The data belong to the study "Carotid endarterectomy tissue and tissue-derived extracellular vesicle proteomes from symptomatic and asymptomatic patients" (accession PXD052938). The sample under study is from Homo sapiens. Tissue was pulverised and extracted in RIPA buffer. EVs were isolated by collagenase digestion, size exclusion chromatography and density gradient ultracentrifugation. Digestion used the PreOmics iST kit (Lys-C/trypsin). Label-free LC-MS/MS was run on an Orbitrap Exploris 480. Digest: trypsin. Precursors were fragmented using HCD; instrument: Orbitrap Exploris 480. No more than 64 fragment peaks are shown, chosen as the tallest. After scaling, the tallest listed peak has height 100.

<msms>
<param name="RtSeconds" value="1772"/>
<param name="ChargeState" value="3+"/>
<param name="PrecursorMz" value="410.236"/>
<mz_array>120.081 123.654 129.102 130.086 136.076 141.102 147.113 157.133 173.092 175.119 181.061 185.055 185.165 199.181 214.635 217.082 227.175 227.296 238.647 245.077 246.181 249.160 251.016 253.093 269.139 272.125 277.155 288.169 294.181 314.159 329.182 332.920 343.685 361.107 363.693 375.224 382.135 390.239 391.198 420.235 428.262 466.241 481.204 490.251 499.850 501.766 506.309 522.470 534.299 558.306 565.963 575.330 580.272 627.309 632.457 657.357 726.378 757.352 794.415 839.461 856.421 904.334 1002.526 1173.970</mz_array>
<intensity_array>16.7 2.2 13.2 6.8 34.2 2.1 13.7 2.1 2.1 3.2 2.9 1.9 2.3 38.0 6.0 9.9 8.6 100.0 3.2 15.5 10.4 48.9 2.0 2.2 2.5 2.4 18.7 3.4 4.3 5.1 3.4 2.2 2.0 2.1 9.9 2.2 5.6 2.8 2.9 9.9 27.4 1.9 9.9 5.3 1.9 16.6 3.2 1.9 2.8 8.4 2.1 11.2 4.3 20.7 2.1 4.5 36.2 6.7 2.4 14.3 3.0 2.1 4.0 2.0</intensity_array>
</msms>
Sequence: IIYIVHDEVK
Match probability: 0.99
Modifications: none | Chemical formula: C58H93N13O16 | Monoisotopic mass: 1227.6863 Da | Share of listed intensity explained: 44% | Bonds covered: 9 of 9 | From protein: Proteasome subunit alpha type-3 (PSMA3, P25788) | Position in protein: 197-206 | Protein's organism: Homo sapiens | Residues whose order the peaks leave open: none
Annotated peaks:
- 129.10: y1-H2O+
- 130.09: y1-NH3+
- 136.08: immonium Y
- 147.11: y1+
- 199.18: a2+
- 227.18: b2+
- 246.18: y2+
- 314.16: y5++
- 363.69: y6++
- 375.22: y3+
- 382.14: int. HDE
- 390.24: b3+
- 420.24: y7++
- 481.20: int. VHDE
- 490.25: y4+
- 501.77: y8++
- 558.31: y9++
- 627.31: y5+
- 726.38: y6+
- 839.46: y7+
- 1002.53: y8+